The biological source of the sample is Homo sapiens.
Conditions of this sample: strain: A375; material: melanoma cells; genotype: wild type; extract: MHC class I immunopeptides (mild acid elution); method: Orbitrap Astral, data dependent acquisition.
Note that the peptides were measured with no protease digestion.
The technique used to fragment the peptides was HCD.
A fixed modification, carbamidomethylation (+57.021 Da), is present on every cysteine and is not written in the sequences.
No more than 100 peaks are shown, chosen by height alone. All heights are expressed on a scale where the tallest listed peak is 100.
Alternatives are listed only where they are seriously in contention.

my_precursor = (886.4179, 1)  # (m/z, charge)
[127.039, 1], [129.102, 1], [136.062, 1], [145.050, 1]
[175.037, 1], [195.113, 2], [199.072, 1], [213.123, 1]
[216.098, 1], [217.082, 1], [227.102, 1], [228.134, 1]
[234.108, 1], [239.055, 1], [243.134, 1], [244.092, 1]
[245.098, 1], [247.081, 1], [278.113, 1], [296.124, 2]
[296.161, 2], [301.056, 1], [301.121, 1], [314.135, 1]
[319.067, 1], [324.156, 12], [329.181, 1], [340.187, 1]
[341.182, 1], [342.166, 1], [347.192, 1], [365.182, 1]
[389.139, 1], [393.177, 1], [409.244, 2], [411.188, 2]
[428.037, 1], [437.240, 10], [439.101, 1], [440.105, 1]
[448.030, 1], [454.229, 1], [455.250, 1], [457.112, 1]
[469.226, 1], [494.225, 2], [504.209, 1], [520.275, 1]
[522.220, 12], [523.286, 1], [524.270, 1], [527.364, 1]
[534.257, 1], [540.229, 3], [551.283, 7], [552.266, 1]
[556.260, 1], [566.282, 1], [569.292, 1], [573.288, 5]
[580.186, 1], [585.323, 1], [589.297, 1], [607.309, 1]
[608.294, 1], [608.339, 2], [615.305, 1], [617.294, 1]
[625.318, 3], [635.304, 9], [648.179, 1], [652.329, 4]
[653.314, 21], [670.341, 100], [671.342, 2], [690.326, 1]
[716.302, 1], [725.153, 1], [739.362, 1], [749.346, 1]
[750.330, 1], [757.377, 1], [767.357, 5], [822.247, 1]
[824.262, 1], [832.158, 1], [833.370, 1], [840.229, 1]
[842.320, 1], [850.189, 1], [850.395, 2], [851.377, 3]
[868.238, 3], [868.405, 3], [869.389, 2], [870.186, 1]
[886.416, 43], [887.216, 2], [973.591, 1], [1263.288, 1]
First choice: ESPPEINT - 99%
Chemical formula: C37H59N9O16
Explained intensity: 82%
Cleavages seen: 7 of 7
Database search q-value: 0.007
Order not fixed by the main ion series: none
Labelled peaks: 195.113 -> PP internal; 216.098 -> y2-18; 217.082 -> b2; 227.102 -> PE internal; 228.134 -> IN internal; 234.108 -> y2; 243.134 -> EI internal; 314.135 -> b3; 324.156 -> PPE internal; 329.181 -> y3-18; 340.187 -> PEI internal; 347.192 -> y3; 393.177 -> b4-18; 411.188 -> b4; 437.240 -> PPEI internal; 454.229 -> PEIN internal; 522.220 -> b5-18; 540.229 -> b5; 551.283 -> PPEIN internal; 556.260 -> y5-17; 573.288 -> y5; 625.318 -> a6; 635.304 -> b6-18; 652.329 -> y6-18; 653.314 -> b6; 670.341 -> y6; 671.342 -> y6 iso1; 739.362 -> y7-18; 749.346 -> b7-18; 750.330 -> b7-17; 757.377 -> y7; 767.357 -> b7; 868.405 -> p-18; 869.389 -> p-17; 886.416 -> p